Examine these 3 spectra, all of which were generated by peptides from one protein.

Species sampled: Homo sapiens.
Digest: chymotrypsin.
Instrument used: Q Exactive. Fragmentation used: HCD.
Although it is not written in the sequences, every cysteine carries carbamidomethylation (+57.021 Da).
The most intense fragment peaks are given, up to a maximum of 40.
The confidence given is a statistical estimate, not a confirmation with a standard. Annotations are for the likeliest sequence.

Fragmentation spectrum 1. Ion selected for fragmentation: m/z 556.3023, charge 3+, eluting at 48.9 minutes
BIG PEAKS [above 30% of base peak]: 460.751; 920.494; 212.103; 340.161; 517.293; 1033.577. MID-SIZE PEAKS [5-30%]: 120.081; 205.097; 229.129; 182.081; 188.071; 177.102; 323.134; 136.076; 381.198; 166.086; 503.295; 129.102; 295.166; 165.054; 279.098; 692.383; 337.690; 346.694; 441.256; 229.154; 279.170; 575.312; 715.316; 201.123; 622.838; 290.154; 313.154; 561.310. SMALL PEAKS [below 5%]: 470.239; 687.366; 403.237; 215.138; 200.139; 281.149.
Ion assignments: {"182.081": "y1 +Y", "295.166": "y2 +L", "381.198": "b3 +RSH", "290.154": "b5++ +PT", "692.383": "b6 +I", "346.694": "b6++", "403.237": "b7++ +L", "920.494": "b8 +D", "460.751": "b8++", "1033.577": "b9 +I", "517.293": "b9++", "622.838": "b11++ +PN", "281.149": "b5-H2O++", "337.690": "b6-H2O++", "212.103": "internal-PN", "215.138": "internal-TI", "340.161": "internal-PNQ", "136.076": "imm. Y"}
Putative peptide: RSHPTILDIPNQLY
Match probability: 99%

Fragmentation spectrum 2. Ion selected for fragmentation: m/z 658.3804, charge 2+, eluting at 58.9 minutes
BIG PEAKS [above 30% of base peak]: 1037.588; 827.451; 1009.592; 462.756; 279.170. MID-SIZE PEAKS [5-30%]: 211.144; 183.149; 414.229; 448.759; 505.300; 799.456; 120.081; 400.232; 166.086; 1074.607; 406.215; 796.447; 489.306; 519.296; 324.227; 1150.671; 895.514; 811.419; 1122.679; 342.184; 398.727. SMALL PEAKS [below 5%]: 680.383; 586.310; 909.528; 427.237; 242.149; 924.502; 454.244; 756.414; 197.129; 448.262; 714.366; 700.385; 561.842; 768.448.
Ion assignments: {"166.086": "y1 +F", "279.170": "y2 +I", "489.306": "y4 +PI", "1074.607": "y9", "242.149": "b3 +AGL", "680.383": "b7", "827.451": "b8 +F", "414.229": "b8++", "924.502": "b9 +P", "462.756": "b9++", "1037.588": "b10 +I", "519.296": "b10++", "1150.671": "b11 +I", "454.244": "b9-NH3++", "799.456": "a8", "1009.592": "a10", "1122.679": "a11", "183.149": "internal-LP-CO", "211.144": "internal-LP", "324.227": "internal-PII", "586.310": "internal-PRQGF", "120.081": "imm. F"}
Putative peptide: AGLPRQGFPIIF
Match probability: 99%

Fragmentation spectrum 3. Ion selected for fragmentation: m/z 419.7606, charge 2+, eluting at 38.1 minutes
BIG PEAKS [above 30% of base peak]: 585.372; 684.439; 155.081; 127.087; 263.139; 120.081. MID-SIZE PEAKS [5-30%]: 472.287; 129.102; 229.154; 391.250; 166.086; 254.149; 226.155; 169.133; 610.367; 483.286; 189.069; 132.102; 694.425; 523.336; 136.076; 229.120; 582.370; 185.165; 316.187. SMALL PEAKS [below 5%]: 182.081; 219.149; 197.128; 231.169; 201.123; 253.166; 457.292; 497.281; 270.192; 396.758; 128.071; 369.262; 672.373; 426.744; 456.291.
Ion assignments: {"132.102": "y1 +L", "229.154": "y2 +P", "316.187": "y3 +S", "472.287": "y4 +R", "585.372": "y5 +L", "684.439": "y6 +V", "391.250": "y7++ +P", "155.081": "b2 +GP", "254.149": "b3 +V", "523.336": "b5 +LR", "610.367": "b6 +S", "253.166": "b5-H2O++", "127.087": "a2", "226.155": "a3", "582.370": "a6", "169.133": "internal-PV-CO", "197.128": "internal-PV", "270.192": "internal-LR", "369.262": "internal-VLR", "456.291": "internal-VLRS"}
Putative peptide: GPVLRSPL
Match probability: 99%

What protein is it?
Helicase MOV-10 (MOV10, Q9HCE1).

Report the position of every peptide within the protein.
GPVLRSPL (685-692), RSHPTILDIPNQLY (733-746), AGLPRQGFPIIF (767-778).

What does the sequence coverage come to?
34/1003 residues (3%).